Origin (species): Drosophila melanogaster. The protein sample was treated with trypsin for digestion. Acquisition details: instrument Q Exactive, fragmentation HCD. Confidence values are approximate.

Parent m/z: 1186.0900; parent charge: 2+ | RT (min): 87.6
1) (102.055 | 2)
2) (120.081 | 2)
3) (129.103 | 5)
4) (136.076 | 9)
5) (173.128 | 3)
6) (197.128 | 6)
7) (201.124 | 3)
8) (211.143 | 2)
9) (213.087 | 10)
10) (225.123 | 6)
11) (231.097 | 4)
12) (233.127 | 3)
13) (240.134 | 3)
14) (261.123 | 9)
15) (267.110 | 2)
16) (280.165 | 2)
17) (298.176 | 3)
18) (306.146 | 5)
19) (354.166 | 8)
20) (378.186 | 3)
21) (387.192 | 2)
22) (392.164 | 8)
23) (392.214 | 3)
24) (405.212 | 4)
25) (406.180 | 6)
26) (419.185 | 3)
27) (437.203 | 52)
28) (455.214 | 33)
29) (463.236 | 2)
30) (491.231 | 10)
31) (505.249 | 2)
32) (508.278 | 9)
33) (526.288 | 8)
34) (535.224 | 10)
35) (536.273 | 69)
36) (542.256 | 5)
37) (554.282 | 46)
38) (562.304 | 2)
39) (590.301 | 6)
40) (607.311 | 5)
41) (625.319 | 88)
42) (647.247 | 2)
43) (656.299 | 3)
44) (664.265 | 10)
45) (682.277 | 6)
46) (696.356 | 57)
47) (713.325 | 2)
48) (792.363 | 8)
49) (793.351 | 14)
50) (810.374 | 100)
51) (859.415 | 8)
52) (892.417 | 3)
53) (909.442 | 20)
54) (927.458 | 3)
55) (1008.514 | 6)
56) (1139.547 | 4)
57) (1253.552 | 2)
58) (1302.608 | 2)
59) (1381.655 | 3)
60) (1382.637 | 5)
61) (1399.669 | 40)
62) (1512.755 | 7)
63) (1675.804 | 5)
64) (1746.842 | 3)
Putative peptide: [Gln->pyro-Glu]-QIETVAAYLPYMVVPGNHEEK - high, 99%
Molecular formula: C108H163N25O33S | Mass error: +3.7 ppm | Matched intensity: 94% | Organism: Drosophila melanogaster | Measured neutral mass: 2370.165 Da | Residues whose order the peaks leave open: Q1-I2, H18-K21
Fragment annotation: 102.055 imm E; 129.103 y(1)-H2O; 136.076 imm Y; 173.128 int TV-CO; 197.128 a(2); 201.124 int TV; 211.143 int LP; 213.087 int ET-H2O; 225.123 b(2); 231.097 int ET; 233.127 int PY-CO; 261.123 int PY; 267.110 int HE; 306.146 int AAY; 354.166 b(3); 387.192 y(3)-H2O; 392.164 int PYM; 405.212 int VAAY; 406.180 int PGNH; 437.203 b(4)-H2O; 455.214 b(4); 491.231 int PYMV; 505.249 int LPYM; 526.288 a(5); 535.224 int PGNHE; 536.273 b(5)-H2O; 542.256 y(4); 554.282 b(5); 590.301 int PYMVV; 607.311 b(6)-H2O; 625.319 b(6); 656.299 y(5); 664.265 int PGNHEE; 696.356 b(7); 713.325 y(6); 792.363 y(7)-H2O; 793.351 y(7)-NH3; 810.374 y(7); 859.415 b(8); 892.417 y(8)-NH3; 909.442 y(8); 1008.514 y(9); 1139.547 y(10); 1302.608 y(11); 1381.655 y(12)-H2O; 1382.637 y(12)-NH3; 1399.669 y(12); 1512.755 y(13); 1675.804 y(14); 1746.842 y(15)